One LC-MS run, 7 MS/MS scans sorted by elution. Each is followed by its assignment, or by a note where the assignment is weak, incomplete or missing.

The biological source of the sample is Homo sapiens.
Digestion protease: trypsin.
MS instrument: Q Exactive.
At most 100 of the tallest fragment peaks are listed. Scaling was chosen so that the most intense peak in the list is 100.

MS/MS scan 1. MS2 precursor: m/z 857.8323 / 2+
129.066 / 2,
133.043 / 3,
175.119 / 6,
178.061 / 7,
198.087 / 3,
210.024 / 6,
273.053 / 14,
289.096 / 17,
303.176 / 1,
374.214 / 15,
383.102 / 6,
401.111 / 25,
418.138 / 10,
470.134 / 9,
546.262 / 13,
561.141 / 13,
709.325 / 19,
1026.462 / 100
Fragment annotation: 175.119 is y1 +R; 303.176 is y2 +Q; 374.214 is y3 +A; 546.262 is y5 +GD; 709.325 is y6 +Y; 1026.462 is y9 +PGY; 273.053 is b2 +C[Pyro-carbamidomethyl]E; 401.111 is b3 +Q; 561.141 is b4 +C[Carbamidomethyl]; 383.102 is b3-H2O; 289.096 is int. QC[Carbamidomethyl]; 418.138 is int. EQC[Carbamidomethyl]; 133.043 is imm C(cam)
Suggested sequence: C[Pyro-carbamidomethyl]EQC[Carbamidomethyl]QPGYYGDAQR (likely)

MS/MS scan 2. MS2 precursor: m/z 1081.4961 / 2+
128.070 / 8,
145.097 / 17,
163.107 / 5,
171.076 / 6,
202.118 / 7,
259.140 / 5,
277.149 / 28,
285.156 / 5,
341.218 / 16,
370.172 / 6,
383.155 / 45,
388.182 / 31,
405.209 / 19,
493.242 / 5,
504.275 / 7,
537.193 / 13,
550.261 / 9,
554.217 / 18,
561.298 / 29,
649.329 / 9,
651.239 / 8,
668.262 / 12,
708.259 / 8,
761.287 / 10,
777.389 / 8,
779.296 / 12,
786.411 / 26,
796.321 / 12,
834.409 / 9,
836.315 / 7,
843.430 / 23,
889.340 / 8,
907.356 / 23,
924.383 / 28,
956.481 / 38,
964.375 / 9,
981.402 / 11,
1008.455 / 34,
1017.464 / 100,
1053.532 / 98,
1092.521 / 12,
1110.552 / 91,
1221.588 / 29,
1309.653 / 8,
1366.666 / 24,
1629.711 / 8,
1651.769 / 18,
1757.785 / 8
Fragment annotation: nothing assigned
Suggested sequence: unassigned

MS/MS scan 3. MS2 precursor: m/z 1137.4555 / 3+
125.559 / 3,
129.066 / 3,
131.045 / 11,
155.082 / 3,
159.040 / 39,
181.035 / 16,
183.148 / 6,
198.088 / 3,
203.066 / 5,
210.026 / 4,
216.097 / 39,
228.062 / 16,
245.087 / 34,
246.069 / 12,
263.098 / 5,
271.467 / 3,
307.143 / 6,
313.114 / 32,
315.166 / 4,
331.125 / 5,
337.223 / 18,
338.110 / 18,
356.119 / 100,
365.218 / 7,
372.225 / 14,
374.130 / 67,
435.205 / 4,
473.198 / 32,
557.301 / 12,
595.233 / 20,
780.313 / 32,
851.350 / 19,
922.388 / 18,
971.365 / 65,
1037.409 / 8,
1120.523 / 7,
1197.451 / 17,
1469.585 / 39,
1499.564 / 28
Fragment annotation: 307.143 is y2 +C[Carbamidomethyl]K; 435.205 is y3 +Q; 595.233 is y4 +C[Carbamidomethyl]; 780.313 is y6 +GQ; 851.350 is y7 +A; 922.388 is y8 +A; 1037.409 is y9 +D; 1197.451 is y10 +C[Carbamidomethyl]; 1499.564 is y13 +SSQ; 1469.585 is y27++; 159.040 is b1 +[Carbamyl]-D; 246.069 is b2 +S; 374.130 is b3 +Q; 473.198 is b4 +V; 228.062 is b2-H2O; 356.119 is b3-H2O; 131.045 is a1; 129.066 is int. AG; 155.082 is int. PG; 198.088 is int. SQ-H2O; 216.097 is int. SQ; 315.166 is int. SQV; 365.218 is int. PGPI
Suggested sequence: [Carbamyl]-DSQVPGPIGC[Carbamidomethyl]NC[Carbamidomethyl]DPQGSVSSQC[Carbamidomethyl]DAAGQC[Carbamidomethyl]QC[Carbamidomethyl]K (toss-up)

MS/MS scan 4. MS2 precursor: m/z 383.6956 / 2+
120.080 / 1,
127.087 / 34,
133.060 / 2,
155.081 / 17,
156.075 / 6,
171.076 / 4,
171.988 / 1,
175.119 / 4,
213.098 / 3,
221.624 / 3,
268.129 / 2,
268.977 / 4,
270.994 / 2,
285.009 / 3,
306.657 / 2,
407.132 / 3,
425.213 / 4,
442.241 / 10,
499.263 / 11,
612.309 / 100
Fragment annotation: 175.119 is y1 +R; 442.241 is y4 +PP[Oxidation]G; 221.624 is y4++; 499.263 is y5 +G; 612.309 is y6 +P[Oxidation]; 306.657 is y6++; 155.081 is b2 +GP; 268.129 is b3 +P[Oxidation]; 425.213 is y4-NH3; 127.087 is a2; 171.076 is int. P[Oxidation]G
Suggested sequence: GPP[Oxidation]GPP[Oxidation]GR (likely)

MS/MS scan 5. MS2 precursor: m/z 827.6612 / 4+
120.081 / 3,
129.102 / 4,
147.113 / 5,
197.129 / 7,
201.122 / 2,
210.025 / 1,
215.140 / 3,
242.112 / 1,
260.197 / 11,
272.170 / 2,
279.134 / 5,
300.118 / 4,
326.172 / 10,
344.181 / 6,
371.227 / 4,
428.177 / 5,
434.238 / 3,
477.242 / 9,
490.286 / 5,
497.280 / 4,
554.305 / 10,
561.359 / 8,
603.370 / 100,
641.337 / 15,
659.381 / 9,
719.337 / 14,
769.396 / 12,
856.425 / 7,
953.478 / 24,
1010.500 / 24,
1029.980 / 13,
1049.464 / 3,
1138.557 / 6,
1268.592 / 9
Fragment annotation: 272.170 is y2 +PR; 497.280 is y5 +PAG; 554.305 is y6 +G; 641.337 is y7 +S; 769.396 is y9 +GA; 856.425 is y10 +S; 953.478 is y11 +P; 477.242 is y11++; 1010.500 is y12 +G; 1138.557 is y13 +Q; 242.112 is int. PGS; 120.081 is imm F
Suggested sequence: GIKGHRGFSGLQ[Deamidated]GPPGPPGSPGEQGPSGASGPAGPR isolated at M+1 (toss-up); else GIKGHRGFSGLQGPPGPPGSPGEQGPSGASGPAGPR isolated at M+2 (long shot); else GIKGHRGFSGLQGPPGPPGSPGEQ[Deamidated]GPSGASGPAGPR isolated at M+1 (long shot)
Protein: Collagen alpha-1(I) chain (COL1A1, P02452)

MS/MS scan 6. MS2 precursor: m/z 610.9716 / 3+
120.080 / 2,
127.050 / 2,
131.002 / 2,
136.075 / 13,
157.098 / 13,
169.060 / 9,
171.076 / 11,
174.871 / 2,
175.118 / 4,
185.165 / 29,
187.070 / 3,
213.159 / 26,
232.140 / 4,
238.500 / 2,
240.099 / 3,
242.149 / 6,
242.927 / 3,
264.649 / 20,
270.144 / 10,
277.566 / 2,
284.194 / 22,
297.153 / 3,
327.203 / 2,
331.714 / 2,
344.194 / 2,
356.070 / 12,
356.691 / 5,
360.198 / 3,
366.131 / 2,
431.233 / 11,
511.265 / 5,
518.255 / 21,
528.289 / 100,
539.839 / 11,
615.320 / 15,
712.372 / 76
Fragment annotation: 175.118 is y1 +R; 232.140 is y2 +G; 360.198 is y3 +Q; 431.233 is y4 +A; 528.289 is y5 +P; 264.649 is y5++; 615.320 is y6 +S; 712.372 is y7 +P; 356.691 is y7++; 213.159 is b2 +LV; 284.194 is b3 +A; 511.265 is y5-NH3; 185.165 is a2; 169.060 is int. GE-H2O; 187.070 is int. GE; 297.153 is int. PAQ; 366.131 is int. YSD; 136.075 is imm Y
Suggested sequence: LVALYSDGEGNPSPAQGR (near certain)
Modifications: none | Bonds covered: 9 of 17 | Protein: Collagen alpha-1(XII) chain (COL12A1, Q99715) | Peptide ends: one end was not made by the enzyme

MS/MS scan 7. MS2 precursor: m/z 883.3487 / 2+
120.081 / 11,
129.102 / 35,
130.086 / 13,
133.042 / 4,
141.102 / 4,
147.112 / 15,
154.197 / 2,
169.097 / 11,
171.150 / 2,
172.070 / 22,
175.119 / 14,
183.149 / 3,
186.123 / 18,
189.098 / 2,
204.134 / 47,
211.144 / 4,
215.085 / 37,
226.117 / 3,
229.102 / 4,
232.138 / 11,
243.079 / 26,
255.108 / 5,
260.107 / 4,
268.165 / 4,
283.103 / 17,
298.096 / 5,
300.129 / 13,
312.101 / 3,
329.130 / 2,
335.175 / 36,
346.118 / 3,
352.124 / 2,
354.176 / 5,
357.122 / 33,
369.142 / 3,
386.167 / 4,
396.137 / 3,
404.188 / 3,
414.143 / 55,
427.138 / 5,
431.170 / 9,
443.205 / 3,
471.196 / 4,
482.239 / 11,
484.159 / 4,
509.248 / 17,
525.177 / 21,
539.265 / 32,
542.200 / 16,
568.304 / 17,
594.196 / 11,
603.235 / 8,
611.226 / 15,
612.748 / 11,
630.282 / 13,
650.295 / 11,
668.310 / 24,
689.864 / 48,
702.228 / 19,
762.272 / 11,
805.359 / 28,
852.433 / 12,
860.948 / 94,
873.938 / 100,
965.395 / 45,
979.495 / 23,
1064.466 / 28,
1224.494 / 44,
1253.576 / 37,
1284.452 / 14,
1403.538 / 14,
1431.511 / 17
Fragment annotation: 147.112 is y1 +K; 204.134 is y2 +G; 335.175 is y3 +M; 482.239 is y4 +F; 539.265 is y5 +G; 668.310 is y6 +E; 805.359 is y7 +H; 965.395 is y8 +C[Carbamidomethyl]; 1064.466 is y9 +V; 1224.494 is y10 +C[Carbamidomethyl]; 612.748 is y10++; 243.079 is b2 +C[Pyro-carbamidomethyl]V; 357.122 is b3 +N; 414.143 is b4 +G; 542.200 is b5 +Q; 702.228 is b6 +C[Carbamidomethyl]; 1284.452 is b11; 1431.511 is b12 +F; 129.102 is y1-H2O; 130.086 is y1-NH3; 186.123 is y2-H2O; 650.295 is y6-H2O; 396.137 is b4-H2O; 525.177 is b5-NH3; 215.085 is a2; 329.130 is a3; 172.070 is int. NG; 260.107 is int. C[Carbamidomethyl]V; 298.096 is int. C[Carbamidomethyl]H; 300.129 is int. NGQ; 346.118 is int. GQC[Carbamidomethyl]; 427.138 is int. C[Carbamidomethyl]HE; 471.196 is int. HEGF; 484.159 is int. C[Carbamidomethyl]HEG; 120.081 is imm F; 133.042 is imm C(cam)
Suggested sequence: C[Pyro-carbamidomethyl]VNGQC[Carbamidomethyl]VC[Carbamidomethyl]HEGFMGK (likely)